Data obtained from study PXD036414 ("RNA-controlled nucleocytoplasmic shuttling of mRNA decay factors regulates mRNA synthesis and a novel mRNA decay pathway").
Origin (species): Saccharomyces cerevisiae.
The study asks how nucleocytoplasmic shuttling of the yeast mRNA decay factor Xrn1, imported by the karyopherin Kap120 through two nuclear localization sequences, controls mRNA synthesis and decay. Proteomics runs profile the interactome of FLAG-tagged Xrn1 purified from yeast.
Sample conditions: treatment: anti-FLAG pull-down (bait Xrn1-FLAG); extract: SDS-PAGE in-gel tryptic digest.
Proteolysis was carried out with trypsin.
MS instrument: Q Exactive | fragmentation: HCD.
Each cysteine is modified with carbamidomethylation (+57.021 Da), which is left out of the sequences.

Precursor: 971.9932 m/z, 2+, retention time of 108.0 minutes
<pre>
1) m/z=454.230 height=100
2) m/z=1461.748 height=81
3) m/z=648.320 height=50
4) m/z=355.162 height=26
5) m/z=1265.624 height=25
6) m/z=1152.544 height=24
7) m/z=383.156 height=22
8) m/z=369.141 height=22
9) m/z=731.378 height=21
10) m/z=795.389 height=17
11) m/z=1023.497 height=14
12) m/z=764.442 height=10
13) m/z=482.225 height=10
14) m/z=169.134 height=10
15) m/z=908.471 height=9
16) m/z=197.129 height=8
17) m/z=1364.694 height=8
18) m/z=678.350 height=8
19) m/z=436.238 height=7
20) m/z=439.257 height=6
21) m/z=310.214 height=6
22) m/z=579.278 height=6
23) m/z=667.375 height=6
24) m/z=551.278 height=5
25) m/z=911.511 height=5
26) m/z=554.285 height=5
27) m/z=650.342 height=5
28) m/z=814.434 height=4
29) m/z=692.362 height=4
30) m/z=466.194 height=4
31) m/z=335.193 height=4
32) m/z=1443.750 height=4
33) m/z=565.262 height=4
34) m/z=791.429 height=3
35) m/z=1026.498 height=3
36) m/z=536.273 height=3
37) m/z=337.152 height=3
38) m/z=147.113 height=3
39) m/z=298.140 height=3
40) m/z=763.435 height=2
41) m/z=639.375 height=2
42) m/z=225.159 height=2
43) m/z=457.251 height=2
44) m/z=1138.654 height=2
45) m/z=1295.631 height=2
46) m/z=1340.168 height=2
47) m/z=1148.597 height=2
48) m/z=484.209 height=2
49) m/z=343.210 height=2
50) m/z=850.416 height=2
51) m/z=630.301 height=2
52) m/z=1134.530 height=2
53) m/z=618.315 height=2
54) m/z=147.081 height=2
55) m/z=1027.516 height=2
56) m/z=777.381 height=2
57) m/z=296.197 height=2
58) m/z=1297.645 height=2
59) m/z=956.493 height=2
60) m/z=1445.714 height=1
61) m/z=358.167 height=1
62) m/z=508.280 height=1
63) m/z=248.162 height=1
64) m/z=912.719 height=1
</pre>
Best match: VGN(-nh3)DIPVLEDLFPDTSTK
Match confidence: long shot
Alternatives: -
Precursor neutral mass: 1941.972 Da
Labelled peaks:
147.113,y1
169.134,PV-CO internal
197.129,PV internal
248.162,y2
310.214,IPV internal
335.193,y3
369.141,b4
383.156,GN(-nh3)DI internal
436.238,y4
439.257,PVLE internal
454.230,a5
482.225,b5
554.285,PVLED internal
579.278,b6
648.320,y6
678.350,b7
731.378,y13++
763.435,a8
777.381,y7-H2O
791.429,b8
795.389,y7
908.471,y8
1023.497,y9
1134.530,y10-H2O
1152.544,y10
1265.624,y11
1364.694,y12
1443.750,y13-H2O
1461.748,y13